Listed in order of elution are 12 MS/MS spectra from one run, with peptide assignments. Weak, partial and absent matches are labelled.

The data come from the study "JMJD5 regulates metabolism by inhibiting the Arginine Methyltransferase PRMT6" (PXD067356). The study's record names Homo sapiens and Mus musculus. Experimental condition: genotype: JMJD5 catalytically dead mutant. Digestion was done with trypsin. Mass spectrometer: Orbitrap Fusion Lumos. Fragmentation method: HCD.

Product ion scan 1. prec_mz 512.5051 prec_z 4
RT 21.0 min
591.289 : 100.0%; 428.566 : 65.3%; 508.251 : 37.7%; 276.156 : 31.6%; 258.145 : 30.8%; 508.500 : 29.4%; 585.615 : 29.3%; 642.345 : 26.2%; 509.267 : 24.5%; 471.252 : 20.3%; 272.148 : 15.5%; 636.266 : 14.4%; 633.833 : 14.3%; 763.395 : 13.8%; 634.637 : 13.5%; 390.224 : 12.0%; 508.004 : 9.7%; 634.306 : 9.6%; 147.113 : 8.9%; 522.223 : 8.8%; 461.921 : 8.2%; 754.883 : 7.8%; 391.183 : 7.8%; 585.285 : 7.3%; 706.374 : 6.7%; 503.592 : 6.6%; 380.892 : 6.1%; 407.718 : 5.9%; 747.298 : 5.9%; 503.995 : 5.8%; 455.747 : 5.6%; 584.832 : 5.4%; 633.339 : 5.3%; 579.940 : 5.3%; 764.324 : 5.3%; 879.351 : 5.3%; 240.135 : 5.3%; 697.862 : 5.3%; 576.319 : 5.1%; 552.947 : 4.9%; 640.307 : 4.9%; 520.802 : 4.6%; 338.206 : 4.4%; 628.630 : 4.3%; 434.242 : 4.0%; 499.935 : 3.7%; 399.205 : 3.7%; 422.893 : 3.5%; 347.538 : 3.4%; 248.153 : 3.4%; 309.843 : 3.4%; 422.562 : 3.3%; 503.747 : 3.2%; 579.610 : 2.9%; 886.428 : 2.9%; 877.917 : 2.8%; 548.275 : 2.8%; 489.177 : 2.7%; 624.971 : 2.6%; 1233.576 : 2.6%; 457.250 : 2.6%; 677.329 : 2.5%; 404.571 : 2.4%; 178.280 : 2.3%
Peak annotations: 147.113: y1 +K, 276.156: y2 +E, 391.183: y3 +D, 522.223: y4 +M, 636.266: y5 +N, 764.324: y6 +Q, 879.351: y7 +D, 1233.576: y10 +LIQ, 407.718: b6^2, 272.148: b6^3, 309.843: b7^3 +L, 520.802: b8^2 +I, 347.538: b8^3, 584.832: b9^2 +Q, 390.224: b9^3, 642.345: b10^2 +D, 428.566: b10^3, 706.374: b11^2 +Q, 471.252: b11^3, 763.395: b12^2 +N, 509.267: b12^3, 552.947: b13^3 +M, 886.428: b14^2 +D, 591.289: b14^3, 634.306: b15^3 +E, 258.145: y2-18, 747.298: y6-17, 399.205: b6-17^2, 455.747: b7-17^2, 576.319: b9-17^2, 633.339: b10-18^2, 633.833: b10-17^2, 697.862: b11-17^2, 754.883: b12-17^2, 877.917: b14-17^2, 508.004: prec-18^4, 508.251: prec-17^4, 489.177: internal-DQNM, 508.500: prec-17^4+i, 634.637: b15^3+i
Candidate peptides:
  ERTRRDLIQDQNMDEK (99%)
Chemical formula: C81H139N29O31S
Share of listed intensity explained: 82%
Order taken from the database: E1-D6

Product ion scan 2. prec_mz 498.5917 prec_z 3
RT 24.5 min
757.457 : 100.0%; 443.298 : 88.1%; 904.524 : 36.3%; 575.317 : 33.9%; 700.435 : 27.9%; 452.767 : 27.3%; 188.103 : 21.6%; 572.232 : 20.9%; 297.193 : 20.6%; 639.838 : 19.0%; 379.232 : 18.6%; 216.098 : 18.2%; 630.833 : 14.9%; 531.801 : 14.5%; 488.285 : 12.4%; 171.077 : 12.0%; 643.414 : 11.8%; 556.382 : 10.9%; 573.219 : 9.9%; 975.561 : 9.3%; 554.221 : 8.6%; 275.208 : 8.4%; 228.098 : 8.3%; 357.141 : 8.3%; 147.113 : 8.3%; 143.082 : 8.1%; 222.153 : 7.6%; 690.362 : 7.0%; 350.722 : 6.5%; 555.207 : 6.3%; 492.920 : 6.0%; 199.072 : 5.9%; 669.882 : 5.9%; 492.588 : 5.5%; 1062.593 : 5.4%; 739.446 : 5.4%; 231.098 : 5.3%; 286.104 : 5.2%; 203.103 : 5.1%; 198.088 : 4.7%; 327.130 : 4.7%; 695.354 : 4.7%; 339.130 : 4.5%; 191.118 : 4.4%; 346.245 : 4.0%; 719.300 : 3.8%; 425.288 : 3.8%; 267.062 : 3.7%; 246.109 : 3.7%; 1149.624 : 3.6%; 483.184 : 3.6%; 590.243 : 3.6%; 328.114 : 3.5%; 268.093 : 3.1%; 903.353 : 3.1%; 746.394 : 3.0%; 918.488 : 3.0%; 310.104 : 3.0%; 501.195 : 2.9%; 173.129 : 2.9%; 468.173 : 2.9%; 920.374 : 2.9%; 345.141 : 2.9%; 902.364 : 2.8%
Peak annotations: 147.113: y1 +K, 275.208: y2 +K, 346.245: y3 +A, 443.298: y4 +P, 222.153: y4^2, 556.382: y5 +L, 643.414: y6 +S, 700.435: y7 +G, 350.722: y7^2, 757.457: y8 +G, 379.232: y8^2, 904.524: y9 +F, 452.767: y9^2, 975.561: y10 +A, 488.285: y10^2, 1062.593: y11 +S, 531.801: y11^2, 1149.624: y12 +S, 575.317: y12^2, 639.838: y13^2 +E, 690.362: y14^2 +T, 216.098: b2 +NT, 345.141: b3 +E, 590.243: b6 +SSA, 425.288: y4-18, 739.446: y8-18, 630.833: y13-18^2, 198.088: b2-18, 199.072: b2-17, 327.130: b3-18, 328.114: b3-17, 501.195: b5-18, 572.232: b6-18, 573.219: b6-17, 719.300: b7-18, 920.374: b10-18, 188.103: a2, 492.588: prec-18^3, 492.920: prec-17^3, 203.103: internal-TE-28, 228.098: internal-SSA-18, 231.098: internal-TE, 246.109: internal-SSA, 297.193: internal-PAK
Candidate peptides:
  NTESSAFGGSLPAKK (99%)
Chemical formula: C64H104N18O23
Share of listed intensity explained: 87%
Order taken from the database: none

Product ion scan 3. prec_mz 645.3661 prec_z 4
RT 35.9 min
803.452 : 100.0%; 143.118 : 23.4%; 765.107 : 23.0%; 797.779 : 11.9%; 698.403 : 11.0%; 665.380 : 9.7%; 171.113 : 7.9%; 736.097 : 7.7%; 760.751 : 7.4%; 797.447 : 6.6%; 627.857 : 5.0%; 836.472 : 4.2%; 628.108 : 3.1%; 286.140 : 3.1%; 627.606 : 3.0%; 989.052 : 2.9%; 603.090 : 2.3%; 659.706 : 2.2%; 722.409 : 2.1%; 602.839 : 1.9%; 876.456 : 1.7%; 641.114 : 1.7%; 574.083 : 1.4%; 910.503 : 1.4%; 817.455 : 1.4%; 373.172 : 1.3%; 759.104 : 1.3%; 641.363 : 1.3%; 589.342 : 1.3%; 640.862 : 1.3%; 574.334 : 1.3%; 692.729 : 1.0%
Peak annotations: 589.342: y5, 665.380: y18^3, 698.403: y19^3 +V, 736.097: y20^3 +L, 765.107: y21^3 +S, 574.083: y21^4, 803.452: y22^3 +D, 602.839: y22^4, 836.472: y23^3 +V, 627.606: y23^4, 171.113: b2 +AV, 286.140: b3 +D, 373.172: b4 +S, 989.052: y18-17^2, 143.118: a2, 640.862: prec-18^4, 641.114: prec-17^4, 574.334: y21^4+i, 603.090: y22^4+i, 627.857: y23^4+i, 628.108: y23^4+2i, 641.363: prec-17^4+i
Candidate peptides:
  AVDSLVPIGRGQRELIIGDRQTGK (90%)
Chemical formula: C110H192N36O35
Share of listed intensity explained: 85%
Order taken from the database: P7-D19, R20-K24

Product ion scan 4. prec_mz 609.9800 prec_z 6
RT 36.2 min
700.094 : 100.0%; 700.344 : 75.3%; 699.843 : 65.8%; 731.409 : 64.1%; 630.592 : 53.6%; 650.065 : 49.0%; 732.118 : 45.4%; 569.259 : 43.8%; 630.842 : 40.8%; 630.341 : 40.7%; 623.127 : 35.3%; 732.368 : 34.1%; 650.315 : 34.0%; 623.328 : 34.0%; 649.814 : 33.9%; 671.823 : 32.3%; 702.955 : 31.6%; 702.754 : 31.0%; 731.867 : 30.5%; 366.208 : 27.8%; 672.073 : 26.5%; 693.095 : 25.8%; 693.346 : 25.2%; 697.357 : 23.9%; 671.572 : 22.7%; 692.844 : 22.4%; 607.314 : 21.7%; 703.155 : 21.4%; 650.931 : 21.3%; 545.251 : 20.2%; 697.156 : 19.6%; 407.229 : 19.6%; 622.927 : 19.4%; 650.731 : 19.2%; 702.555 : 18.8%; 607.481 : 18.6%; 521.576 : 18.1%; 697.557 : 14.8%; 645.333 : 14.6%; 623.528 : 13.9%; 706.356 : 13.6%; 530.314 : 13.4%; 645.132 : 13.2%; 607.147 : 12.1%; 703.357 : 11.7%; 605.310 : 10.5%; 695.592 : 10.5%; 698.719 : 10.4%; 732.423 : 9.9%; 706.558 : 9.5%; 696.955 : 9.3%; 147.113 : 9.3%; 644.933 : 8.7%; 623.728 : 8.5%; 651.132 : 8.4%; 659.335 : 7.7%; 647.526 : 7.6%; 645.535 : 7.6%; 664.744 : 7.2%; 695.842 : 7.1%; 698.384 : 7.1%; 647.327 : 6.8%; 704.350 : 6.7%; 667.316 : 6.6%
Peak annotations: 147.113: y1 +K, 407.229: y3 +PY, 731.409: y6 +PNI, 366.208: y6^2, 530.314: y9^2 +SLK, 698.384: y19^3, 545.251: b4, 569.259: b9^2, 521.576: b13^3, 607.147: prec-17^6, 607.314: prec-17^6+i, 607.481: prec-17^6+2i, 698.719: y19^3+i
Candidate peptides:
  RMQEFRSSDGRPDSGGTLRIYADSLKPNIPYK (60%)

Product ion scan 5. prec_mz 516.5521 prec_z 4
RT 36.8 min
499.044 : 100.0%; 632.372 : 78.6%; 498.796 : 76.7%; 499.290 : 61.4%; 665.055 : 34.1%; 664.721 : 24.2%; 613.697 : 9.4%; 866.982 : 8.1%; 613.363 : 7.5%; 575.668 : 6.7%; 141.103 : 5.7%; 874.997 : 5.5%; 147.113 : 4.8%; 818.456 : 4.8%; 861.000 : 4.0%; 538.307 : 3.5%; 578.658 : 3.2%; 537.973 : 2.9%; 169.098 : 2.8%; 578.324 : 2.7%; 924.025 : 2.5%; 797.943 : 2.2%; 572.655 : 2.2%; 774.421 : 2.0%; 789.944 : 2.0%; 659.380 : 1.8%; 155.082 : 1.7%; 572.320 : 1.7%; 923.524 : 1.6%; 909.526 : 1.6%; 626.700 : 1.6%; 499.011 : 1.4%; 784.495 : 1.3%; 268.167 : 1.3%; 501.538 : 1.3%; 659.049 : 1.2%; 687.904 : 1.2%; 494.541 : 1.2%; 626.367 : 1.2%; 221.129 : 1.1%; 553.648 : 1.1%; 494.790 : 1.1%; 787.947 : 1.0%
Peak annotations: 147.113: y1 +K, 774.421: y7, 537.973: y14^3, 575.668: y15^3 +I, 613.363: y16^3 +I, 632.372: y17^3 +G, 664.721: y18^3 +P, 498.796: y18^4, 169.098: b2 +AP, 797.943: y14-17^2, 141.103: a2, 268.167: internal-PGI, 499.044: y18^4+i, 499.290: y18^4+2i, 538.307: y14^3+i, 613.697: y16^3+i, 665.055: y18^3+i
Candidate peptides:
  APGIIPRISVREPMQTGIK (90%)
Chemical formula: C91H159N27O25S
Share of listed intensity explained: 88%
Order taken from the database: P6-E12, P13-I18

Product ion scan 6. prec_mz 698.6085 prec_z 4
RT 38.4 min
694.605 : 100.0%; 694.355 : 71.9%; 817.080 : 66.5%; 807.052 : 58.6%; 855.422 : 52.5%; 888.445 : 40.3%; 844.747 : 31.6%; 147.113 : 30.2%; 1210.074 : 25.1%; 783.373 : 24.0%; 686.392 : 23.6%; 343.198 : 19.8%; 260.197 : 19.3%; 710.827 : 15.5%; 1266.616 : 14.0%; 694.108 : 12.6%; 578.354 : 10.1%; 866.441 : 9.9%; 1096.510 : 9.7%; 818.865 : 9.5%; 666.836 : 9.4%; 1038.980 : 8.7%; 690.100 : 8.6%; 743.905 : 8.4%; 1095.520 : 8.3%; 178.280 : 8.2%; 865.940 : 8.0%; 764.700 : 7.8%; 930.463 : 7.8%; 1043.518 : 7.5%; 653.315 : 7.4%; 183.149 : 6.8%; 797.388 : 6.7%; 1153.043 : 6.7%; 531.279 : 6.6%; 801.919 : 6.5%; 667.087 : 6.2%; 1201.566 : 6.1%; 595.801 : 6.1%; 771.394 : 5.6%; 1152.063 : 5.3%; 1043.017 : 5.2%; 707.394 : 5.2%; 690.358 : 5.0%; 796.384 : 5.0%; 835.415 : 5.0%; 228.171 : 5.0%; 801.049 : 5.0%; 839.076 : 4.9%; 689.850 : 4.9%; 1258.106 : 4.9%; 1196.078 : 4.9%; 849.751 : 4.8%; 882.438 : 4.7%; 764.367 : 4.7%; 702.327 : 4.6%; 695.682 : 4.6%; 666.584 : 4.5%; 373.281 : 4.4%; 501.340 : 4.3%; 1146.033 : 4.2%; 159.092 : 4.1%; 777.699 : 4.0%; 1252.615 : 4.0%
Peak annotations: 147.113: y1 +K, 260.197: y2 +I, 373.281: y3 +L, 501.340: y5 +GA, 578.354: y10^2, 686.392: y12^2 +SE, 743.905: y13^2 +D, 865.940: y15^2 +ED, 930.463: y16^2 +E, 1043.017: y19^2 +PGA, 695.682: y19^3, 771.394: y21^3 +RA, 817.080: y22^3 +H, 855.422: y23^3 +D, 888.445: y24^3 +V, 666.584: y24^4, 228.171: b2 +KV, 343.198: b3 +D, 707.394: b6 +HRA, 531.279: b10^2, 595.801: b11^2 +E, 653.315: b12^2 +D, 710.827: b13^2 +D, 818.865: b15^2 +SE, 764.367: b20^3, 783.373: b21^3 +G, 1210.074: b22^2 +A, 807.052: b22^3, 1266.616: b23^2 +L, 844.747: b23^3, 882.438: b24^3 +I, 1201.566: b22-17^2, 1258.106: b23-17^2, 694.108: prec-18^4, 694.355: prec-17^4, 159.092: W immonium, 666.836: y24^4+i, 667.087: y24^4+2i, 694.605: prec-17^4+i, 764.700: b20^3+i, 866.441: y15^2+i, 1043.518: y19^2+i
Candidate peptides:
  KVDHRAPGAEEDDSELQRAWGALIK (99%)
Chemical formula: C120H191N37O40
Share of listed intensity explained: 85%
Order taken from the database: R5-A6, P7-A9, S14-E15, L16-W20

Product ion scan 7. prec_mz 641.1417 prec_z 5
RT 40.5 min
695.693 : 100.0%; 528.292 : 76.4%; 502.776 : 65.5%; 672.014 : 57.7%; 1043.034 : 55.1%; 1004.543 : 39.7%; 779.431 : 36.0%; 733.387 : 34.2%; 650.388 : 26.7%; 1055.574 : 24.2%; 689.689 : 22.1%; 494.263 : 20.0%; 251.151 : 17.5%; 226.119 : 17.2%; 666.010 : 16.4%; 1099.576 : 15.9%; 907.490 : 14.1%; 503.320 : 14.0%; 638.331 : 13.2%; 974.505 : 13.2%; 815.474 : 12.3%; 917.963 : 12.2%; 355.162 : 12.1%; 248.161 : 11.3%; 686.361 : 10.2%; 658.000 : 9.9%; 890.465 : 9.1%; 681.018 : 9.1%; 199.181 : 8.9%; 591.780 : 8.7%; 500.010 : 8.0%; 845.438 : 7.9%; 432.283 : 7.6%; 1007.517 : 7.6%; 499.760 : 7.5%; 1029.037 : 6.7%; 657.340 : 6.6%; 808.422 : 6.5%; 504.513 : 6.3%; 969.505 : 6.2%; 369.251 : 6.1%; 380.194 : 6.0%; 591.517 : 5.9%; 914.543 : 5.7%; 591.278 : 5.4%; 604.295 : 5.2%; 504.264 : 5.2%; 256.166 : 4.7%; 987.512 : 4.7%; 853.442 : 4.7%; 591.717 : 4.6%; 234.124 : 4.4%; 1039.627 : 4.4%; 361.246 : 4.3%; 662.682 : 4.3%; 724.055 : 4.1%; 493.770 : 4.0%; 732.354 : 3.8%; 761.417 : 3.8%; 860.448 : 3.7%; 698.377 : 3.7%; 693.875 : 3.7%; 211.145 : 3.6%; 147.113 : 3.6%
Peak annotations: 147.113: y1 +K, 248.161: y2 +T, 361.246: y3 +L, 432.283: y4 +A, 503.320: y5 +A, 650.388: y6 +F, 779.431: y7 +E, 907.490: y8 +Q, 1004.543: y9 +P, 502.776: y9^2, 251.151: b2 +LH, 380.194: b3 +E, 638.331: b16^3, 1007.517: b17^2 +T, 672.014: b17^3, 1043.034: b18^2 +A, 695.693: b18^3, 1099.576: b19^2 +L, 733.387: b19^3, 808.422: b21^3 +PQ, 761.417: y7-18, 890.465: y8-17, 987.512: y9-17, 493.770: y9-18^2, 494.263: y9-17^2, 693.875: y13-17^2, 211.145: internal-LP, 226.119: internal-PQ, 256.166: internal-AAL, 355.162: internal-PQE
Candidate peptides:
  LHEVGHERDSLQRQLNTALPQEFAALTK (99%)
Chemical formula: C139H225N43O44
Share of listed intensity explained: 64%
Order taken from the database: L1-H2, V4-N16

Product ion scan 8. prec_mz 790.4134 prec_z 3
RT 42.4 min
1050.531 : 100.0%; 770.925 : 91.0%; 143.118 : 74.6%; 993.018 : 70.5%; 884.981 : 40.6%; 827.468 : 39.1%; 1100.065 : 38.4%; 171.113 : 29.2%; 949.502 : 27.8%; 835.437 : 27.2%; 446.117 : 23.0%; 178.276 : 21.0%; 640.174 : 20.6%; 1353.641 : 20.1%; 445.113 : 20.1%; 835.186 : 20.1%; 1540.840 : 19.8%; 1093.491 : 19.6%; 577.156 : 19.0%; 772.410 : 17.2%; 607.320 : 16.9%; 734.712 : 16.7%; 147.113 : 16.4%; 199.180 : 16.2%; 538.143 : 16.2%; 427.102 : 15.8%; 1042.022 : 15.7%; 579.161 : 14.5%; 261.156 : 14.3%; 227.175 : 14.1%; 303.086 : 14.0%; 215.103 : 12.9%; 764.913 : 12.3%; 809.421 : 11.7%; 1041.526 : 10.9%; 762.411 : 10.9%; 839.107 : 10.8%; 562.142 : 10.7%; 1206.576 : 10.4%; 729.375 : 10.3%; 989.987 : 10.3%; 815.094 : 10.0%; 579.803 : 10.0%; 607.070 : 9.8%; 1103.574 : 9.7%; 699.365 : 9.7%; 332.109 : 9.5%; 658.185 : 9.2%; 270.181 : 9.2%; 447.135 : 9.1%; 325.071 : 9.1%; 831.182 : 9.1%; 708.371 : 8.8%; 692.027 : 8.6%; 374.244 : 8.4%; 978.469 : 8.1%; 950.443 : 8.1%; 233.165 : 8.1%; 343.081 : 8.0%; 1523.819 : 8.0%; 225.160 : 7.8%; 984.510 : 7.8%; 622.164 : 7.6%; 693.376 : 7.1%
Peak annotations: 147.113: y1 +K, 261.156: y2 +N, 1103.574: y9, 1540.840: y13, 770.925: y13^2, 827.468: y14^2 +L, 884.981: y15^2 +D, 949.502: y16^2 +E, 993.018: y17^2 +S, 1050.531: y18^2 +D, 1100.065: y19^2 +V, 171.113: b2 +GI, 270.181: b3 +V, 1523.819: y13-17, 762.411: y13-17^2, 984.510: y17-17^2, 1041.526: y18-18^2, 1042.022: y18-17^2, 143.118: a2, 215.103: internal-VD, 332.109: internal-DSE, 447.135: internal-DSED
Candidate peptides:
  GIVDSEDLPLNISRETLQQNK (99%)
Chemical formula: C100H169N29O37
Share of listed intensity explained: 54%
Order taken from the database: G1-I2, P9-I12, S13-Q19

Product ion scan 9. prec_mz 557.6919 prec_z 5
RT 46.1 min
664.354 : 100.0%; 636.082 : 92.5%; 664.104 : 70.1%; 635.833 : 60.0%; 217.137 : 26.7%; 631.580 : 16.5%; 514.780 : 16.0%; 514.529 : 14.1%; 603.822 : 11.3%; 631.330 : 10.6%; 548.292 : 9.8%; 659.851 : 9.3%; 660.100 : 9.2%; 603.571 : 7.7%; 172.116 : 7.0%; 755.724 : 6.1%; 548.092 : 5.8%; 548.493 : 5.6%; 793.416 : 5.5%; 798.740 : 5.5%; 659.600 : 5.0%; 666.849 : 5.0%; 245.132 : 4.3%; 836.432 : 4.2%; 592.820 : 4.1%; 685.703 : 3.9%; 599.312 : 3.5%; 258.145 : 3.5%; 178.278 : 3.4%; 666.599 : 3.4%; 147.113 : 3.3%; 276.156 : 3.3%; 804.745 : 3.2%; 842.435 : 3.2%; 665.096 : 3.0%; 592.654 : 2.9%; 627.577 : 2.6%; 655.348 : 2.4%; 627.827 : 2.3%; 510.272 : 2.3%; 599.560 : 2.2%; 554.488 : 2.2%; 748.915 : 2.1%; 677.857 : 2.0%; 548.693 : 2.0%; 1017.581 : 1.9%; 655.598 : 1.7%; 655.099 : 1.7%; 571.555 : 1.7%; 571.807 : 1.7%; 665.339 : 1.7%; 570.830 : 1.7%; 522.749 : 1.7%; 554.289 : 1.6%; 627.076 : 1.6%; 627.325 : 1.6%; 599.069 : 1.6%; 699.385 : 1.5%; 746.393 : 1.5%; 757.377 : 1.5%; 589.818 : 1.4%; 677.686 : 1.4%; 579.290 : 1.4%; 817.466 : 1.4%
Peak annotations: 147.113: y1 +K, 276.156: y2 +E, 510.272: y4 +PH, 570.830: y9^2, 699.385: y11^2 +QE, 748.915: y12^2 +V, 685.703: y16^3, 245.132: b2 +ML, 258.145: y2-18, 217.137: a2, 554.289: prec-17^5, 554.488: prec-17^5+i
Candidate peptides:
  MLEQLDMRRDVQEIFRLTPHEK (90%)
Chemical formula: C120H198N36O36S2
Share of listed intensity explained: 9%
Order taken from the database: M1-L2, E3-D6, M7-D10, Q12-E13, I14-T18, P19-H20

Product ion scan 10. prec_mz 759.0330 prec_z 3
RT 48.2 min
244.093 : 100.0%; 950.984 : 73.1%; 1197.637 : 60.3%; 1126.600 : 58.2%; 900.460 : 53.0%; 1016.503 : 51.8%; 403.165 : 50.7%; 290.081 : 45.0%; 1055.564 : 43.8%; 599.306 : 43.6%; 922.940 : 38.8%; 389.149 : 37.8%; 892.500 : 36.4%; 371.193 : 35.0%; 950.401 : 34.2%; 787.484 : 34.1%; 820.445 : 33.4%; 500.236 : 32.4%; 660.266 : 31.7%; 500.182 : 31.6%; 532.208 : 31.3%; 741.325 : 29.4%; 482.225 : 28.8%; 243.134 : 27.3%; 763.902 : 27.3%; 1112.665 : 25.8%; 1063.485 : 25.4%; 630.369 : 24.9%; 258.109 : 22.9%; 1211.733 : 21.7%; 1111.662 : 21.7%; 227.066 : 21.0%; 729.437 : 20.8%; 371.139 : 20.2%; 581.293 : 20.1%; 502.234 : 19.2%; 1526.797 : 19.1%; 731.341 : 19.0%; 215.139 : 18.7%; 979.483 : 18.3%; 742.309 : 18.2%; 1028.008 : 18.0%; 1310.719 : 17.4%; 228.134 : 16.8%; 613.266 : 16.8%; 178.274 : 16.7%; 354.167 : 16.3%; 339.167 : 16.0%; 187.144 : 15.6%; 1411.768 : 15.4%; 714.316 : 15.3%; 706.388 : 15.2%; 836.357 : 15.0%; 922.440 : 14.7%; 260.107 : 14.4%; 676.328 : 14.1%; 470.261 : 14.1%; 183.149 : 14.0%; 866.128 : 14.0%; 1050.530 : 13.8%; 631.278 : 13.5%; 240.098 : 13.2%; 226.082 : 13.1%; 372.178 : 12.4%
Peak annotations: 630.369: y5, 729.437: y6 +V, 892.500: y7 +Y, 1055.564: y8 +Y, 1126.600: y9 +A, 1197.637: y10 +A, 1310.719: y11 +L, 1411.768: y12 +T, 706.388: y12^2, 1526.797: y13 +D, 763.902: y13^2, 820.445: y14^2 +L, 900.460: y15^2 +C[Carbamidomethyl], 950.984: y16^2 +T, 1016.503: y17^2 +M, 244.093: b2 +DQ, 226.082: b2-18, 227.066: b2-17, 389.149: internal-C[Carbamidomethyl]LD
Candidate peptides:
  DQMTC[Carbamidomethyl]LDTLAAYYVQQARK (99%)
Chemical formula: C97H155N27O32S2
Share of listed intensity explained: 41%
Order taken from the database: D1-Q2, Q15-K19

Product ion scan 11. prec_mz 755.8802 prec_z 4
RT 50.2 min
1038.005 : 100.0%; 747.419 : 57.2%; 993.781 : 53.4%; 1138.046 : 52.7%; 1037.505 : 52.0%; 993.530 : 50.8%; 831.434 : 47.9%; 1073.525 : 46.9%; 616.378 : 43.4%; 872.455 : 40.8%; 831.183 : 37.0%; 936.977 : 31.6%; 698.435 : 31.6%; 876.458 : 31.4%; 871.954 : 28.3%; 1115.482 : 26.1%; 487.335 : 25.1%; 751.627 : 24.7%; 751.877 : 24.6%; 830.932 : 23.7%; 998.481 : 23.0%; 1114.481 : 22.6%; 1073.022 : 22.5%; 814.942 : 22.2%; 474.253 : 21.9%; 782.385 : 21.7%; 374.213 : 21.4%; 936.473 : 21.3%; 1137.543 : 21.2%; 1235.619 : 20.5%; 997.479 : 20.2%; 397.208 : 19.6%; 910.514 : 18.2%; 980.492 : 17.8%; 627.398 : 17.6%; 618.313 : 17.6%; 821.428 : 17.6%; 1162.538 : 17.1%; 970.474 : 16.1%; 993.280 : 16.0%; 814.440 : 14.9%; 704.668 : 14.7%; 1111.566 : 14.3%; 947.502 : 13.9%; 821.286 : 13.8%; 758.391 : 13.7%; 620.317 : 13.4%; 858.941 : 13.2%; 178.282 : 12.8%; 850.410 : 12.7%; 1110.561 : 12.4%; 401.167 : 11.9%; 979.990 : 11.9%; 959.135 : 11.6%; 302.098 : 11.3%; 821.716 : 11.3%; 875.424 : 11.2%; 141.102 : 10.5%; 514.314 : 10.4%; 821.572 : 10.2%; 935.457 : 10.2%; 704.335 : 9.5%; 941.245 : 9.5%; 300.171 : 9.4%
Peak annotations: 487.335: y4, 616.378: y5 +E, 747.419: y6 +M, 374.213: y6^2, 876.458: y7 +E, 947.502: y8 +A, 474.253: y8^2, 704.335: y17^3, 514.314: b4, 627.398: b5 +L, 698.435: b6 +A, 910.514: b8 +PD, 814.440: b13^2, 871.954: b14^2 +D, 936.473: b15^2 +E, 979.990: b16^2 +S, 1037.505: b17^2 +D, 1073.022: b18^2 +A, 1137.543: b19^2 +E, 751.627: prec-17^4, 397.208: internal-LAPD, 704.668: y17^3+i, 751.877: prec-17^4+i, 814.942: b13^2+i, 872.455: b14^2+i, 936.977: b15^2+i, 980.492: b16^2+i, 1038.005: b17^2+i, 1073.525: b18^2+i, 1138.046: b19^2+i
Candidate peptides:
  RPLFLAPDFDRWLDESDAEMELRAK (99%)
Chemical formula: C135H206N36O41S
Share of listed intensity explained: 57%
Order taken from the database: R1-F4, P7-D8, F9-L13, L22-K25

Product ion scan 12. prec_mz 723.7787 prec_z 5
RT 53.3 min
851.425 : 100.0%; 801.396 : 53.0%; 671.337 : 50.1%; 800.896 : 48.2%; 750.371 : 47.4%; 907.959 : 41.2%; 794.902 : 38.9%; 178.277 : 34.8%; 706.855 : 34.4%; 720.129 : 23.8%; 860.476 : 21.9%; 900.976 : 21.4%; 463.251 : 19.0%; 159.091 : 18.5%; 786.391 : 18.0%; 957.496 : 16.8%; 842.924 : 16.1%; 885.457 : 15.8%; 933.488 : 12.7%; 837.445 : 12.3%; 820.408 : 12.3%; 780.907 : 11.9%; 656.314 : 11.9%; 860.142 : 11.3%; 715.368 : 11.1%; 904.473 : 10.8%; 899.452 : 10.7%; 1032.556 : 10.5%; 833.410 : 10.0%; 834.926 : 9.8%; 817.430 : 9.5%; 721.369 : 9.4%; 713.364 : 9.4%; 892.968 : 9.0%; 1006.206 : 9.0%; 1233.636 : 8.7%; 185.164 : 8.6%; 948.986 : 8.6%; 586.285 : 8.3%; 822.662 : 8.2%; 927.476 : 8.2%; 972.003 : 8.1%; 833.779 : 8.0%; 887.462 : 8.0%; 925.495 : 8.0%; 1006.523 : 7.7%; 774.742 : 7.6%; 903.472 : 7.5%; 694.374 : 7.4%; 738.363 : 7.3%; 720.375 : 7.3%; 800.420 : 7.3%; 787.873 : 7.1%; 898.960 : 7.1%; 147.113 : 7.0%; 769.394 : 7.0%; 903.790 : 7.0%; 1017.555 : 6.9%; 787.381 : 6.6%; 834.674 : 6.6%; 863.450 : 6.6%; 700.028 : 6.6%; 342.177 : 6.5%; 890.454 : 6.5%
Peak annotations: 147.113: y1 +K, 925.495: y7, 463.251: y7^2, 586.285: y9^2 +MD, 671.337: y11^2 +GI, 706.855: y12^2 +A, 750.371: y13^2 +S, 800.896: y14^2 +T, 851.425: y15^2 +T, 907.959: y16^2 +L, 957.496: y17^2 +V, 656.314: b5, 769.394: b6 +L, 721.369: b12^2, 794.902: b13^2 +F, 900.976: b15^2 +IV, 898.960: y16-18^2, 899.452: y16-17^2, 948.986: y17-17^2, 786.391: b13-17^2, 842.924: b14-17^2, 720.375: prec-17^5, 904.473: prec^4, 342.177: internal-NNL, 159.091: W immonium, 801.396: y14^2+i
Candidate peptides:
  WQNNLLPSRQFGFIVLTTSAGIMDHEEARRK (90%)
Chemical formula: C160H252N48O46S
Share of listed intensity explained: 61%
Order taken from the database: W1-L5, P7-G12, G21-I22, M23-D24, H25-R30